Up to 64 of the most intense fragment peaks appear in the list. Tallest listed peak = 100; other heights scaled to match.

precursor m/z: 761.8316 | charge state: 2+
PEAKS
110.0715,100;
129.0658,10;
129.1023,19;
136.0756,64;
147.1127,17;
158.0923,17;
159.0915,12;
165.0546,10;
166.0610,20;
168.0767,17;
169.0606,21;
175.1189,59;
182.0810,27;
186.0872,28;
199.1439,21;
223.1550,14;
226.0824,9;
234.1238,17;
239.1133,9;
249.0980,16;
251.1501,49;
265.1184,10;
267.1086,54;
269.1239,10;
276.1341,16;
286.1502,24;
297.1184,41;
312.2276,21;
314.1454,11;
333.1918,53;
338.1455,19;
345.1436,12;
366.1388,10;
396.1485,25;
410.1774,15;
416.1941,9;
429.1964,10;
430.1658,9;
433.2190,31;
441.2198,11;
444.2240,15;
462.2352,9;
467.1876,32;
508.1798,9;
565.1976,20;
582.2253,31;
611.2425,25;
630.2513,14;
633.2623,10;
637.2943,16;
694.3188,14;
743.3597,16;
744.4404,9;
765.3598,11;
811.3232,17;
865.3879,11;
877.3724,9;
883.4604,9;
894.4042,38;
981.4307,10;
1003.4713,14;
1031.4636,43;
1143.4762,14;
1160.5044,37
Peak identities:
- y1, 182.0810
- y2, 345.1436
- y4, 611.2425
- y6, 811.3232
- y8, 981.4307
- b2, 186.0872
- b3, 314.1454
- b2-H2O, 168.0767
- b2-NH3, 169.0606
- b3-NH3, 297.1184
- b4-H2O, 410.1774
- b6-NH3, 582.2253
- b7-H2O, 694.3188
- b8-H2O, 765.3598
- b9-H2O, 894.4042
- b10-H2O, 1031.4636
- b11-H2O, 1160.5044
- a2, 158.0923
- a3, 286.1502
- internal EH-CO, 239.1133
- internal EH-H2O, 249.0980
- internal EH, 267.1086
- internal AEH, 338.1455
- internal EHE, 396.1485
- internal AEHE, 467.1876
- immonium H, 110.0715
- immonium Y, 136.0756
Best hit: QGQNNGLAEHEYY (prob. 0.99)
Elemental formula: C65H91N19O24; Monoisotopic mass: 1521.6484 Da; Share of listed intensity explained: 55%; Bond coverage: 7 of 12; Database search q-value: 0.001; From protein: Heterogeneous nuclear ribonucleoprotein L isoform X1 (LOC118276558, A0A9R0DZY2); Organism: Spodoptera frugiperda; Stretches of unproven order: Q1-G2, G6-L7, A8-E9, H10-E11

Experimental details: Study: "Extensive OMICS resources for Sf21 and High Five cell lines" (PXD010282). Species in the dataset: Spodoptera frugiperda and Trichoplusia ni. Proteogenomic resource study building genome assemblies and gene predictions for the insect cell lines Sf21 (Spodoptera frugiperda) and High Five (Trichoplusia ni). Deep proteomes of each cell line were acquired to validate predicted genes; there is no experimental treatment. Experimental condition: strain: Sf21; material: cells; extract: tryptic peptides, high pH reversed-phase prefractionated; method: MaxQuant Andromeda peak list, HCD FTMS. The peptides result from digestion with trypsin. Fragment m/z values are singly charged equivalents where a charge could be assigned, and as recorded otherwise.